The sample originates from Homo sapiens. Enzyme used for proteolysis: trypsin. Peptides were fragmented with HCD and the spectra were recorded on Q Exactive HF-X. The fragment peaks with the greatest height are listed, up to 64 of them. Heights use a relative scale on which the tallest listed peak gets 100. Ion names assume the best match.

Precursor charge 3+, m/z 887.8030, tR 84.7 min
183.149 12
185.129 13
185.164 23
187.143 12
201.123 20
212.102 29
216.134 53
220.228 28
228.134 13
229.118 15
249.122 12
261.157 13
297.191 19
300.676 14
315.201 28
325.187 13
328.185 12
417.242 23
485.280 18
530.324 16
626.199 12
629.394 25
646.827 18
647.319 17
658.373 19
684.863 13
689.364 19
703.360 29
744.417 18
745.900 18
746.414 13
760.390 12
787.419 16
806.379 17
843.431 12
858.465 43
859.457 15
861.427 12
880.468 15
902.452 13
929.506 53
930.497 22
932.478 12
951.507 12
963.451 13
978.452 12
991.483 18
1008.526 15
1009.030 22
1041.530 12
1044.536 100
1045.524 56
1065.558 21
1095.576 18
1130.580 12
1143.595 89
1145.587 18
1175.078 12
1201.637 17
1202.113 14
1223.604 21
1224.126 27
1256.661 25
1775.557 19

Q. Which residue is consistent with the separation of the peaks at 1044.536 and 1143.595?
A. gap=99.059; residue=valine (V); residue mass=99.068

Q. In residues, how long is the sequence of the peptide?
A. Length: 23 residues.

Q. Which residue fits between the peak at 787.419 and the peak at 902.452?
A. A gap of 115.033 fits aspartate (D), residue mass 115.027.

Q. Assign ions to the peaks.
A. int VT at 201.123, b2 at 216.134, int DL at 229.118, b3-H2O at 297.191, b3 at 315.201, int LVD at 328.185, y3 at 417.242, y4 at 530.324, y5 at 629.394, b11(2+) at 646.827, b6 at 658.373, b12(2+) at 703.360, y6 at 744.417, b7 at 787.419, y7 at 858.465, y15(2+) at 880.468, b8 at 902.452, y8 at 929.506, y9 at 1044.536, y10 at 1143.595, y11 at 1256.661

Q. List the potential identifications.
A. SKVTELEDKFDLLVDANDVILER (very strong, 99%)